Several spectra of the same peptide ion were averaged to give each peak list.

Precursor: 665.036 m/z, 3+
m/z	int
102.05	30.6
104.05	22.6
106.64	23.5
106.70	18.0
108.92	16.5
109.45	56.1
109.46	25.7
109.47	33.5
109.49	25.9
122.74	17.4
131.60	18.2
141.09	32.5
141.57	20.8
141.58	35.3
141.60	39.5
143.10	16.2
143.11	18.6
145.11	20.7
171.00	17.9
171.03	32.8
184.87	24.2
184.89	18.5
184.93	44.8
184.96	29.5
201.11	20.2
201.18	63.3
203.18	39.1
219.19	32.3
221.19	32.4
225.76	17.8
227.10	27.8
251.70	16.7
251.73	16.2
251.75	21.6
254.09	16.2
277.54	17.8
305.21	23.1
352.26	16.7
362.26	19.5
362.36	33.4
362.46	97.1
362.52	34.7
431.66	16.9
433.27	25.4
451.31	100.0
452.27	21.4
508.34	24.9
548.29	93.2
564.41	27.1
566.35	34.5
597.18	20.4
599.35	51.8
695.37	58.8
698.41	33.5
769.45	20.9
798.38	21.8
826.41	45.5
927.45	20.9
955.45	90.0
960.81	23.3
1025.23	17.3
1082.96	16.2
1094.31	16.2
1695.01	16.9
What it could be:
  [iTRAQ8plex]-QDFMEVVEFLK[iTRAQ8plex] (secure, 99%)
Molecular formula: C78[13C]14H145N19[15N]2O25S
Calculated mass: 1992.0852 Da
Explained intensity: 27%
Stretches of unproven order: V6-F9
Explained peaks:
ion	m/z
imm(E)	102.05
imm(M)	104.05
whole tag	305.21
b1	433.27
y1	451.31
b2	548.29
y2	564.41
b3	695.37
b4	826.41
a5	927.45
b5	955.45

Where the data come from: Sample from Arabidopsis thaliana. How were the ions fragmented? By HCD.